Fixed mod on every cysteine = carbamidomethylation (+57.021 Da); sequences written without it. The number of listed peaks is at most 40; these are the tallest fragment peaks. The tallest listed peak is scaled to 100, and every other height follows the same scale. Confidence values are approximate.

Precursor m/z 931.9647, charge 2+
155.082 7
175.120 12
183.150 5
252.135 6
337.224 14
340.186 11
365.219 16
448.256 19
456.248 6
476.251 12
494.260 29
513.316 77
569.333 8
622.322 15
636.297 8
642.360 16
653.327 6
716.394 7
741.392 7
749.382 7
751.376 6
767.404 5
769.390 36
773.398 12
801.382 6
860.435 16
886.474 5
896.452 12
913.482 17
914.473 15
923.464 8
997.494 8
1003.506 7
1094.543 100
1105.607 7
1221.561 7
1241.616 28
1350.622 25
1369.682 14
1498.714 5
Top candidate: PGPLEQFPHSMEPQLR (99%)
Modified residues: none | Formula: C83H127N23O24S | Protein match: mRNA turnover protein 4 homolog (MRTO4, Q9UKD2) | Protein's organism: Homo sapiens
Peaks accounted for:
y(1): 175.12
y(4): 513.32
y(5): 642.36
y(6): 773.40
y(7): 860.44
y(8): 997.49
y(9): 1094.54
y(10): 1241.62
y(11): 1369.68
y(12): 1498.71
b(2): 155.08
b(3): 252.14
b(4): 365.22
b(5): 494.26
b(6): 622.32
b(7): 769.39
b(9): 1003.51
b(11): 1221.56
b(12): 1350.62
b(5)-H2O: 476.25
b(7)-H2O: 751.38
a(4): 337.22
a(7): 741.39
precursor-NH3 2+: 923.46
int. PLE: 340.19

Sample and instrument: Sample: Homo sapiens. The spectra were recorded with HCD fragmentation.